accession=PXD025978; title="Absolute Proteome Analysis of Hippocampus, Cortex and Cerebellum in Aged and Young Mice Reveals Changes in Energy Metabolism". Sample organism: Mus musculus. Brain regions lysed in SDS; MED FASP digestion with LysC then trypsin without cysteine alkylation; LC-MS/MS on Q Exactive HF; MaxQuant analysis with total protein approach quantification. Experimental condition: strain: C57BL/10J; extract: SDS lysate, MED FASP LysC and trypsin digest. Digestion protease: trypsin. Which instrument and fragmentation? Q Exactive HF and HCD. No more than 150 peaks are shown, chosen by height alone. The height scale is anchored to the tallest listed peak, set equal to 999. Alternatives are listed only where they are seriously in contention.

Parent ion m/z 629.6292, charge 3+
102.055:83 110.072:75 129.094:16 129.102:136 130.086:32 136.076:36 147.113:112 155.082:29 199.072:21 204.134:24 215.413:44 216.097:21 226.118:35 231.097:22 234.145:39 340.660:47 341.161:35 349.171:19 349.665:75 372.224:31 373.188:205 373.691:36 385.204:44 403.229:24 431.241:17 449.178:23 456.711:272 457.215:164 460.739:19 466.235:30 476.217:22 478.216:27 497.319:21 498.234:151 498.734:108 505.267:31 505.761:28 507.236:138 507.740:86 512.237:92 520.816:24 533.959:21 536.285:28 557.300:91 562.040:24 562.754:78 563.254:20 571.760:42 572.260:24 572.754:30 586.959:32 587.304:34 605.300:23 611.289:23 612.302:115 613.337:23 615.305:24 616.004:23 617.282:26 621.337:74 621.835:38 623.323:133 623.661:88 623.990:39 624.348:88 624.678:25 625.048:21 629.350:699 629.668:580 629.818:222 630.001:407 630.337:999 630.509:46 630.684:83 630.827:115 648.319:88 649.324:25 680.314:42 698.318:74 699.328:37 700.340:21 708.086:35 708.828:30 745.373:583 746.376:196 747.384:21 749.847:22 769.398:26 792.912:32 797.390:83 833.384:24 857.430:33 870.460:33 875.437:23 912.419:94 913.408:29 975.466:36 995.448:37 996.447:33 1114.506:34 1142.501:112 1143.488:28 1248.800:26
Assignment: HRETSSVDTEPGLEDSK (prob. 99%)
Calculated monoisotopic mass: 1885.8654 Da
Error: +0.2 ppm
Explained intensity: 42%
Cleavages seen: 11 of 16
Residues whose order the peaks leave open: H1-S5, G12-L13
Identified fragments: y7 at 745.373, b8²⁺ at 456.711, y7²⁺ at 373.188, y7 13C at 746.376, b8²⁺ 13C at 457.215, b9-H2O²⁺ at 498.234, b9²⁺ at 507.236, y1-H2O at 129.102, y1 at 147.113, b10 at 1142.501, b9-H2O²⁺ 13C at 498.734, b8 at 912.419, int. PGLED at 512.237, y6 at 648.319, b9²⁺ 13C at 507.740, imm E at 102.055, b7 at 797.390, b10-H2O²⁺ at 562.754, imm H at 110.072, b6²⁺ at 349.665, b6 at 698.318, b6-H2O²⁺ at 340.660, b6-H2O at 680.314, b10²⁺ at 571.760, y2 at 234.145, b9-H2O at 995.448, b6 13C at 699.328, y7²⁺ 13C at 373.691, y9 at 975.466, b6-H2O²⁺ 13C at 341.161, a10 at 1114.506, b9-H2O 13C at 996.447, y1-NH3 at 130.086, int. PG at 155.082, y4 at 478.216, a7 at 769.398, y6 13C at 649.324, b10²⁺ 13C at 572.260, b5 at 611.289, y4-NH3²⁺ at 231.097, y7 13C2 at 747.384, b10-H2O²⁺ 13C at 563.254, y3 at 349.171